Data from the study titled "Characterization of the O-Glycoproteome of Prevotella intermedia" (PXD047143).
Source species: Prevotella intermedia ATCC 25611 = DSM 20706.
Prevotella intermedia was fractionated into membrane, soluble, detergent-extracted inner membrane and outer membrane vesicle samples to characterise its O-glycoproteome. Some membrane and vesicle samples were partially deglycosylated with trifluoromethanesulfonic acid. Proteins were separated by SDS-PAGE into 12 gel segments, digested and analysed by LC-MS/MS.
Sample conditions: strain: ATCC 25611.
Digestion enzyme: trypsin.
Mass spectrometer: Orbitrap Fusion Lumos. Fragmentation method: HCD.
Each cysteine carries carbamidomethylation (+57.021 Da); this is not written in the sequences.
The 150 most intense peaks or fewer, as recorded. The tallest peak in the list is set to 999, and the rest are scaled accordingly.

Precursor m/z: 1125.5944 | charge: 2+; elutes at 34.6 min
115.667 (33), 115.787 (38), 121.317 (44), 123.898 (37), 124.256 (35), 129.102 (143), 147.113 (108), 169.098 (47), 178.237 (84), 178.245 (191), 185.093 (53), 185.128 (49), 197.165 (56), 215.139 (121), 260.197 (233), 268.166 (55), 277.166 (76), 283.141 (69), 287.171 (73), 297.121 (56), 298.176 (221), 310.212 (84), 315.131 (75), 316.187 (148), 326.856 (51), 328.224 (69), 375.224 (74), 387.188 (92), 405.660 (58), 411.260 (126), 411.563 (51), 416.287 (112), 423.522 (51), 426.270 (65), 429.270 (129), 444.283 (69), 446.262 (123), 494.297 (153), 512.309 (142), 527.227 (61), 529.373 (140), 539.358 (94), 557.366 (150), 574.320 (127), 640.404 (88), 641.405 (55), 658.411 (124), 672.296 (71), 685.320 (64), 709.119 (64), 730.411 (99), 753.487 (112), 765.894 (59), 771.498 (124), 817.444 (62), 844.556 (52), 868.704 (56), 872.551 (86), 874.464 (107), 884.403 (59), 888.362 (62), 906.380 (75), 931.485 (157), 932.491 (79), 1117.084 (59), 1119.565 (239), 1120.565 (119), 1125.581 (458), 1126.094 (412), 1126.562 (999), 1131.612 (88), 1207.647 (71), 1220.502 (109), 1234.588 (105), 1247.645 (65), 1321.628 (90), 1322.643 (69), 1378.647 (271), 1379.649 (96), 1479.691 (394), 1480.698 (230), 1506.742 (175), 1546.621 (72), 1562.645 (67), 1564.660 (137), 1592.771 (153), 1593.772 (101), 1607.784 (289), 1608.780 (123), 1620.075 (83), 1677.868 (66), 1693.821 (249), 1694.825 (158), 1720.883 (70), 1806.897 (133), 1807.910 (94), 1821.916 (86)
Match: KTTILTITGSDSTGGSGVQADIK (confidence 99%)
Formula: C94H164N26O37
Monoisotopic mass: 2249.1751 Da
Precursor mass error: -0.4 ppm
Intensity explained: 51%
Backbone bonds with an ion: 17 of 22
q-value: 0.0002
Measured neutral mass: 2249.174 Da
Explained peaks: [(147.11, "y1"), (260.20, "y2"), (375.22, "y3"), (446.26, "y4"), (574.32, "y5"), (730.41, "y7"), (817.44, "y8"), (874.46, "y9"), (931.49, "y10"), (1119.57, "y12"), (1234.59, "y13"), (1321.63, "y14"), (1378.65, "y15"), (1479.69, "y16"), (1592.77, "y17"), (1693.82, "y18"), (1806.90, "y19"), (444.28, "b4"), (557.37, "b5"), (658.41, "b6"), (771.50, "b7"), (872.55, "b8"), (129.10, "y1-18"), (426.27, "b4-18"), (539.36, "b5-18"), (640.40, "b6-18"), (753.49, "b7-18"), (416.29, "a4"), (529.37, "a5"), (844.56, "a8"), (1117.08, "parent-17(2+)"), (215.14, "TI internal"), (298.18, "TTI-18 internal"), (310.21, "TIL-18 internal"), (315.13, "QAD internal"), (316.19, "TTI internal"), (328.22, "TIL internal"), (429.27, "TTIL internal"), (641.41, "b6-18 iso1"), (932.49, "y10 iso1"), (1120.57, "y12 iso1"), (1379.65, "y15 iso1"), (1480.70, "y16 iso1"), (1593.77, "y17 iso1"), (1694.83, "y18 iso1"), (1807.91, "y19 iso1")]